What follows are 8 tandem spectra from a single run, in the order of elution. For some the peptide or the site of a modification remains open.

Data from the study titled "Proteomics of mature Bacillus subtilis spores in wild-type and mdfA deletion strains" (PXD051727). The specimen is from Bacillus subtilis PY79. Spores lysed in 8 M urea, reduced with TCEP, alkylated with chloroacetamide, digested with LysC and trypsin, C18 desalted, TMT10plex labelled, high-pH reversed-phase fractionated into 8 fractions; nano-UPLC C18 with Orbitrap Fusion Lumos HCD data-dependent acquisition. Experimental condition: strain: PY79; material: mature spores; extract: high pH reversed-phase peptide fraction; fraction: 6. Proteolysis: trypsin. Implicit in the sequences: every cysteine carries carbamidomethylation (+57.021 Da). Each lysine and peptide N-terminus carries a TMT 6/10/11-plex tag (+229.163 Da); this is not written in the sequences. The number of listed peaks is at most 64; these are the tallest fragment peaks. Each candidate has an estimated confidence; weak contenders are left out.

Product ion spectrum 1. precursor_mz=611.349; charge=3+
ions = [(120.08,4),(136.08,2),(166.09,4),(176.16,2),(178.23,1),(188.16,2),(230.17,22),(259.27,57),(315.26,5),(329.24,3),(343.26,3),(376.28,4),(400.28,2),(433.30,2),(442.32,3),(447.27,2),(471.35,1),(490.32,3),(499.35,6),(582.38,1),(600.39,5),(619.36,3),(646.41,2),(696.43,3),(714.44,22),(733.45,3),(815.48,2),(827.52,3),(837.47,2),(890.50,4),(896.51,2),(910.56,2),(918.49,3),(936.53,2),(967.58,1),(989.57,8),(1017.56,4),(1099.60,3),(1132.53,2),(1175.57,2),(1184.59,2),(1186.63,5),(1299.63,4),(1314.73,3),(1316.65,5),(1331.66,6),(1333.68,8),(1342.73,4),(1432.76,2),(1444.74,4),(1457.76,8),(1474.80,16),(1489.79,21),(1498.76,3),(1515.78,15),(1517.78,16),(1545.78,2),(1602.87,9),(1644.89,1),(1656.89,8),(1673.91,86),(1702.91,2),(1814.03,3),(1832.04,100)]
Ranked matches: not identified

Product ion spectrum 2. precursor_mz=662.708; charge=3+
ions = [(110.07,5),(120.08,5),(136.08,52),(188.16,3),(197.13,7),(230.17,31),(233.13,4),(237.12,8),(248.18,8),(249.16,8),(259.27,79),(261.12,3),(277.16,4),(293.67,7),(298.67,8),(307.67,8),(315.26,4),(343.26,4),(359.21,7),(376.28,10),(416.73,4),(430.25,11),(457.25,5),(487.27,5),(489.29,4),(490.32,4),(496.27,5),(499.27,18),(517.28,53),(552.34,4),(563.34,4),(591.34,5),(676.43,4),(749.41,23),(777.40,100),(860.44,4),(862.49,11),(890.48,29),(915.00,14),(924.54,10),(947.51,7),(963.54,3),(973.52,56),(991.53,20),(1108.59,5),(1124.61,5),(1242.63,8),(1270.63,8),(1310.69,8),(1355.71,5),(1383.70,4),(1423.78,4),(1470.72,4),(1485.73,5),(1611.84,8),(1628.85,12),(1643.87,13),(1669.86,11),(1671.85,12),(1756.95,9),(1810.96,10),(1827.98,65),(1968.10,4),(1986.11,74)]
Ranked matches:
  LGYLWAEGELINK with a sodium ion in place of a proton (+21.982 Da) (unlocalised) (0.75)
  another sequence or form (0.25)
Labelled peaks:
136.08,Y immonium
230.17,intact tag
315.26,a1
343.26,b1
376.28,y1
490.32,y2
563.34,b3
676.43,b4
924.54,y6
1124.61,y8
1242.63,a9
1270.63,b9
1310.69,y9
1383.70,b10
1423.78,y10
1643.87,y12
1986.11,prec

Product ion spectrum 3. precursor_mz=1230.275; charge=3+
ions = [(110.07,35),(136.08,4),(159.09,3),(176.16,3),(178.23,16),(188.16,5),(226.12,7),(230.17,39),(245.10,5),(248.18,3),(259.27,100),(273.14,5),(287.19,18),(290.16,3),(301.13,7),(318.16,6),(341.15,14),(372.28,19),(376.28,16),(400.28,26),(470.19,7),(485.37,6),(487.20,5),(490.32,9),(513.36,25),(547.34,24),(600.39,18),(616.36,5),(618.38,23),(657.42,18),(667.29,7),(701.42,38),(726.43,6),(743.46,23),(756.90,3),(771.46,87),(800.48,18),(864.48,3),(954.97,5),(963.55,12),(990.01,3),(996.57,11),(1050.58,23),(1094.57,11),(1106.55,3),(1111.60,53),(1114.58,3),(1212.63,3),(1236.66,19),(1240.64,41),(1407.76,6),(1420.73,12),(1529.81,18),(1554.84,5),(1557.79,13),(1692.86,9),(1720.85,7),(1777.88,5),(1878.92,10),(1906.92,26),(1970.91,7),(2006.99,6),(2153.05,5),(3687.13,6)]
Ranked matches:
  GILSGNLQ[Deamidated]DEPMHYGEVFGLWSYVM[Oxidation]AGNK isolated at M+1 (0.65)
  another sequence or form (0.35)
Labelled peaks:
110.07,H immonium
136.08,Y immonium
159.09,W immonium
230.17,intact tag
273.14,internal HY-CO
287.19,b1
301.13,internal HY
372.28,a2
376.28,y1
400.28,b2
485.37,a3
487.20,internal HYGE
490.32,y2
513.36,b3
547.34,y3
600.39,b4
618.38,y4
657.42,b5
701.42,y5-CH4SO
743.46,a6
771.46,b6
800.48,y6-CH4SO
864.48,y6
963.55,y7-CH4SO
996.57,b8-NH3
1050.58,y8-CH4SO
1111.60,b9-NH3
1114.58,y8
1236.66,y9-CH4SO
1240.64,b10-NH3

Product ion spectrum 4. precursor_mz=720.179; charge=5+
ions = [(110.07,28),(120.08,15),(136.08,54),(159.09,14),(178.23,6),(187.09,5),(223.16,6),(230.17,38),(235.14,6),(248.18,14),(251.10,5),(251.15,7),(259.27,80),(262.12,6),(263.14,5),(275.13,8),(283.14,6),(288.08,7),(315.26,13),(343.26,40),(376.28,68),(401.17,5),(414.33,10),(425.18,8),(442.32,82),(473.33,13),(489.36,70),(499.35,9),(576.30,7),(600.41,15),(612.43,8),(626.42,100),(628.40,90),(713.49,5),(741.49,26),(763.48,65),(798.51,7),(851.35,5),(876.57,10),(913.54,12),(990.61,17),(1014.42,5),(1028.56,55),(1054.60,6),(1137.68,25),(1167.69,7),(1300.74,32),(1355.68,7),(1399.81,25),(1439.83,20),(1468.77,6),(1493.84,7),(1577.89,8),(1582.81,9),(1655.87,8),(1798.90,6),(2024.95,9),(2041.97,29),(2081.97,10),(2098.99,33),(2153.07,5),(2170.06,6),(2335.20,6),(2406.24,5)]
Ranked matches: no confident match

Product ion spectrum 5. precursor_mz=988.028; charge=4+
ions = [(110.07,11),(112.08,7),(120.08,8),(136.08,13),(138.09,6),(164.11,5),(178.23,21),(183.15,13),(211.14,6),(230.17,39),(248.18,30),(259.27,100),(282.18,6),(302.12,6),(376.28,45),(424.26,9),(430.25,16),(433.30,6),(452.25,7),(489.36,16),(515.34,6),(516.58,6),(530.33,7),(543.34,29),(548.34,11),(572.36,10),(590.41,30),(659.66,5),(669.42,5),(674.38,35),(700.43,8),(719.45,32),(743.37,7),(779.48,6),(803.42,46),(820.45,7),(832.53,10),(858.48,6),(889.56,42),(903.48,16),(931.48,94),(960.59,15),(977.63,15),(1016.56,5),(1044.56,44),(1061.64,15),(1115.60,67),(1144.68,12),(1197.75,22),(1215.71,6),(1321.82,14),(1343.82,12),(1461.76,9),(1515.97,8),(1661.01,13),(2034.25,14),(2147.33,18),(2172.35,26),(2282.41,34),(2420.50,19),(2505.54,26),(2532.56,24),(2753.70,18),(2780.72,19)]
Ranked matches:
  AEIMEQIAPSGPIYQAGTLSGNPLAM[Oxidation]TAGLETLK isolated at M+2 (0.65)
  AEIMEQIAPSGPIYQAGTLSGN[Deamidated]PLAM[Oxidation]TAGLETLK isolated at M+1 (0.20)
  another sequence or form (0.15)
Either deamidation, or the instrument picked a heavier isotope.
Labelled peaks, taking the likeliest candidate:
136.08,Y immonium
183.15,internal PI-CO
211.14,internal PI
230.17,intact tag
282.18,internal IAP
376.28,y1
430.25,b2
452.25,internal PSGPI
489.36,y2
515.34,a3
543.34,b3
590.41,y3
674.38,b4
719.45,y4
803.42,b5
832.53,y5
889.56,y6
903.48,a6
931.48,b6
960.59,y7
1016.56,a7
1044.56,b7
1061.64,y8
1115.60,b8
1144.68,y9-CH4SO
1215.71,y10-CH4SO

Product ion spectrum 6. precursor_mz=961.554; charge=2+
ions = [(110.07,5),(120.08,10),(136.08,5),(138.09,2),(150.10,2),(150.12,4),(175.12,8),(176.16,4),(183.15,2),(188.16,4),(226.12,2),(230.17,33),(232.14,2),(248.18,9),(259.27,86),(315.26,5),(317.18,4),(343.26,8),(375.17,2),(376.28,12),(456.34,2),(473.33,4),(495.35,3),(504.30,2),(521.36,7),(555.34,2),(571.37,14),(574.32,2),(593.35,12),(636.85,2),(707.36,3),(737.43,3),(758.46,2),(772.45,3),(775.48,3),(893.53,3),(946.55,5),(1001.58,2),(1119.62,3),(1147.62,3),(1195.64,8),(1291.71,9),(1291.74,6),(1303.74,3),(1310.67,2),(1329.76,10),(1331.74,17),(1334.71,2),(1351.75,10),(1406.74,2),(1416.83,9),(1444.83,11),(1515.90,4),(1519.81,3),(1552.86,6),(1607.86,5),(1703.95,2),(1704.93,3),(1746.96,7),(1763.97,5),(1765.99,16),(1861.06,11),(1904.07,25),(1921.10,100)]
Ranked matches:
  LLDIQSPELAIVFGR + a sodium ion in place of a proton (+21.982 Da) (site open) (0.90)
Labelled peaks:
120.08,F immonium
175.12,y1
230.17,intact tag
232.14,y2
315.26,a1
343.26,b1
456.34,b2
593.35,b3
758.46,y7-NH3
775.48,y7
1001.58,y9
1119.62,a8
1147.62,b8
1303.74,a10
1329.76,y12
1331.74,b10
1416.83,a11
1444.83,b11

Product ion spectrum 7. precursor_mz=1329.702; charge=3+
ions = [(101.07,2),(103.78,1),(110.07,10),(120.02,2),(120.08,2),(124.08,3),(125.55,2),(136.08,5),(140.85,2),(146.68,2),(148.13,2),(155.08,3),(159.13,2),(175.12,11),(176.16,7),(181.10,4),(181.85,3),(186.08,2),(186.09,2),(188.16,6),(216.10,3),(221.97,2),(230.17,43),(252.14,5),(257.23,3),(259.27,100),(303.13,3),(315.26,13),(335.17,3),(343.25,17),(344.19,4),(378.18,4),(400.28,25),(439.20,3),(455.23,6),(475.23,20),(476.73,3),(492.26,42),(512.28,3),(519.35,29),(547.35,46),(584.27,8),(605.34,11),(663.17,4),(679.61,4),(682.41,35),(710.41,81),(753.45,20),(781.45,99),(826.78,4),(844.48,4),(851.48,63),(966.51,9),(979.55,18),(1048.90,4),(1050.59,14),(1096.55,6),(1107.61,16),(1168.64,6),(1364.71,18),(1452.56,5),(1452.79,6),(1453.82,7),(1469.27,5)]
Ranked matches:
  LGFYAPTAGQEASQIATHFALEKEDFVLPGYR isolated at M+2 (0.85)
  another sequence or form (0.15)
Modifications: only the fixed ones | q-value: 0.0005
Labelled peaks:
101.07,Q immonium
110.07,H immonium
120.08,F immonium
136.08,Y immonium
155.08,internal PG
175.12,y1
186.09,internal GQ
216.10,internal SQ
230.17,intact tag
315.26,a1
343.25,b1
344.19,y6-NH3^2
378.18,y3-NH3
400.28,b2
439.20,internal GFYA
455.23,internal PTAGQ
475.23,y4-NH3
492.26,y4
519.35,a3
547.35,b3
584.27,internal PTAGQE
605.34,y5
682.41,a4
710.41,b4
753.45,a5
781.45,b5
851.48,y7
966.51,y8
979.55,b7
1050.59,b8
1107.61,b9
1364.71,b11

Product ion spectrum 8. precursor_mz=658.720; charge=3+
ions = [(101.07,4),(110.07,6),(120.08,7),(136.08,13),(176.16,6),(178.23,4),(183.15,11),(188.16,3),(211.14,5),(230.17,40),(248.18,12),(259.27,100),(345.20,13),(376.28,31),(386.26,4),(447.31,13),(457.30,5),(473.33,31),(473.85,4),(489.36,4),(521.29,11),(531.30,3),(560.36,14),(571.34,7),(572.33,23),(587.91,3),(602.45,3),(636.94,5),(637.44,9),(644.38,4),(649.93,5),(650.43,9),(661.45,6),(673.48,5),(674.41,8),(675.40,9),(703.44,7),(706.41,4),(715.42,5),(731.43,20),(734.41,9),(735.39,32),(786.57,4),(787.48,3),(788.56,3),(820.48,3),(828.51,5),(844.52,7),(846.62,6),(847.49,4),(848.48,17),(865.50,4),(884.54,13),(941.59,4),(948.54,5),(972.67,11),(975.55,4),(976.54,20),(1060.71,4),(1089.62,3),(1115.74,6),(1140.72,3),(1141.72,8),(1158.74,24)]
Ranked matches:
  VGAN[Deamidated]YLQLPINSPK isolated at M+1 (0.90)
Modifications: deamidation on N4
Labelled peaks:
101.07,Q immonium
136.08,Y immonium
230.17,intact tag
376.28,y1
386.26,b2
457.30,b3
473.33,y2
560.36,y3
572.33,b4
674.41,y4
735.39,b5
820.48,a6
848.48,b6
884.54,y6
948.54,a7
976.54,b7
1089.62,b8